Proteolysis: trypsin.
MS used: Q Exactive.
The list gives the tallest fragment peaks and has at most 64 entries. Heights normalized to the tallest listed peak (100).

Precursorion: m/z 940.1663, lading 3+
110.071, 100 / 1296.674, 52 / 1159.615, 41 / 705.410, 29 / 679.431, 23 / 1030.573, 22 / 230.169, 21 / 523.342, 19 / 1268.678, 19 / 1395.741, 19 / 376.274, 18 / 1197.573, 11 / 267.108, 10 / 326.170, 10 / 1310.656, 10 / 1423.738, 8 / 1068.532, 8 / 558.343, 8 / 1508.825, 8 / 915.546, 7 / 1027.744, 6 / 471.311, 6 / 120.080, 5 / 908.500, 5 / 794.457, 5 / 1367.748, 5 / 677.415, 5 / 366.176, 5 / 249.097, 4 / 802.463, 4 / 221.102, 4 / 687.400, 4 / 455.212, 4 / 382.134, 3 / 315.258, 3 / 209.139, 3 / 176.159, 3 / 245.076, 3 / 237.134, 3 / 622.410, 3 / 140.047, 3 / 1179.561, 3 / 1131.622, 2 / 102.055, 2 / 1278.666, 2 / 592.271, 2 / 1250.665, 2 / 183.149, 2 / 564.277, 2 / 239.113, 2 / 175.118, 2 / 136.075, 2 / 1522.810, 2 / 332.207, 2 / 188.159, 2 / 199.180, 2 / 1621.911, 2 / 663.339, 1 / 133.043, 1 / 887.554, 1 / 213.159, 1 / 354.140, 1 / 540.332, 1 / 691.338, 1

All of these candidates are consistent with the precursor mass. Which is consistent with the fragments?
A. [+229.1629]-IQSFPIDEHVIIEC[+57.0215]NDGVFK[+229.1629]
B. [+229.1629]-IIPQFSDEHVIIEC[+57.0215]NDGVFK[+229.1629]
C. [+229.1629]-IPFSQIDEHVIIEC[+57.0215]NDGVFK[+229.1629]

Option A.

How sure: near certain, 99%
Peaks accounted for: imm E at 102.055, imm H at 110.071, imm F at 120.080, imm C(cam) at 133.043, int HV-CO at 209.139, int VI at 213.159, whole tag at 230.169, int HV at 237.134, int EH-CO at 239.113, int DE at 245.076, int EH-H2O at 249.097, int EH at 267.108, a1 at 315.258, int PID at 326.170, int EHV at 366.176, y1 at 376.274, int DEH at 382.134, int PIDE at 455.212, b2 at 471.311, y2 at 523.342, b3-H2O at 540.332, b3 at 558.343, int PIDEH at 592.271, y3 at 622.410, a4 at 677.415, y4 at 679.431, b4-H2O at 687.400, int PIDEHV at 691.338, b4 at 705.410, y5 at 794.457, b5 at 802.463, a6 at 887.554, y6 at 908.500, b6 at 915.546, b7 at 1030.573, y7 at 1068.532, a8 at 1131.622, b8 at 1159.615, y8-H2O at 1179.561, y8 at 1197.573, a9 at 1268.678, b9-H2O at 1278.666, b9 at 1296.674, y9 at 1310.656, a10 at 1367.748, b10 at 1395.741, y10 at 1423.738, b11 at 1508.825, y11 at 1522.810, b12 at 1621.911